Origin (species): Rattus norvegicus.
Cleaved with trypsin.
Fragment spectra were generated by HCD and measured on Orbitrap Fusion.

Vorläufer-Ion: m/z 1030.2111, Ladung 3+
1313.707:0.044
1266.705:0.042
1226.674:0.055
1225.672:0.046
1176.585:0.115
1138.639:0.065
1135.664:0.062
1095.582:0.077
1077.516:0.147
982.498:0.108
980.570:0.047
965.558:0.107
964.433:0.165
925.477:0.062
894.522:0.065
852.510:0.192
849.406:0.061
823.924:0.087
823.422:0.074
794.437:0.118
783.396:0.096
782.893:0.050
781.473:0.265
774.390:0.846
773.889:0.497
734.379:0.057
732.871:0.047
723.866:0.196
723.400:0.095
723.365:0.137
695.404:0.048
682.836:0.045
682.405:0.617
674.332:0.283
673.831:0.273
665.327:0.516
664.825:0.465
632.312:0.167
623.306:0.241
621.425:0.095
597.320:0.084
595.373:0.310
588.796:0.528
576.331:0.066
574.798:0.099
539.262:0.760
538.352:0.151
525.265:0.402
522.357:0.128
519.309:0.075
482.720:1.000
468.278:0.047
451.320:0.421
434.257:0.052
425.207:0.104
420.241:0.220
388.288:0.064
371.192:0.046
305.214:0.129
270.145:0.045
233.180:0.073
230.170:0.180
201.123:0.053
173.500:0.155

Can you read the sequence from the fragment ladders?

Precursor m/z 1030.2111, charge 3+, neutral mass 3087.611 Da.

y series, read from the C-terminus, starting from water plus a proton (19.018):
y1 451.320: +432.302 = K(+304.21)
y2 538.352: +87.032 = S
y3 595.373: +57.021 = G
y4 682.405: +87.032 = S
y5 781.473: +99.068 = V
y6 852.510: +71.037 = A
y7 980.570: +128.060 = Q
y9 1138.639: +158.069 = a gap that could be A + S, or G + T
y10 1225.672: +87.033 = S
Last y ion to MH+: 1862.95 = a gap of unknown composition

b series, N-terminal residue first, counted from a proton (1.007):
b1 468.278: +467.271 = Y with the terminal +304.21
b2 597.320: +129.042 = E
b3 734.379: +137.059 = H
b4 849.406: +115.027 = D
b5 964.433: +115.027 = D
b6 1077.516: +113.083 = L/I
b7 1176.585: +99.069 = V

Given the precursor mass, the b ion at 1176.585 and the y ion at 1225.672 break bonds that are 687.37 apart: a gap of unknown composition

Putting the steps together: [+304.2071]-YEHDDLV[687.37 Da]S[158.069 Da]QAVSGSK[+304.2071]. This is not a full sequence. Any L could be I.

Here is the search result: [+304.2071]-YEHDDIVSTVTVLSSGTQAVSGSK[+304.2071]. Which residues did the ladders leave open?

The gap of 687.37 is STVTVLS, calculated 687.380.
The gap of 158.069 is GT, calculated 158.069.
Its calculated mass is 3087.622 Da, and the precursor gives 3087.611.

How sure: 99%
Annotated peaks:
ion	m/z
y(1)	451.32
y(2)	538.35
y(3)	595.37
y(4)	682.41
y(5)	781.47
y(6)	852.51
y(7)	980.57
y(9)	1138.64
y(10)	1225.67
b(1)	468.28
b(2)	597.32
b(3)	734.38
b(4)	849.41
b(4)²⁺	425.21
b(5)	964.43
b(5)²⁺	482.72
b(6)	1077.52
b(6)²⁺	539.26
b(7)	1176.59
b(7)²⁺	588.80
b(8)²⁺	632.31
b(9)²⁺	682.84
b(11)²⁺	782.89
b(8)-H2O²⁺	623.31
b(9)-H2O²⁺	673.83
b(10)-H2O²⁺	723.37
b(11)-H2O²⁺	773.89
b(12)-H2O²⁺	823.42
internal-TV	201.12
intact tag	305.21
b(9)-H2O²⁺ isotope	674.33
b(10)-H2O²⁺ isotope	723.87
b(11)-H2O²⁺ isotope	774.39
b(12)-H2O²⁺ isotope	823.92
y(10) isotope	1226.67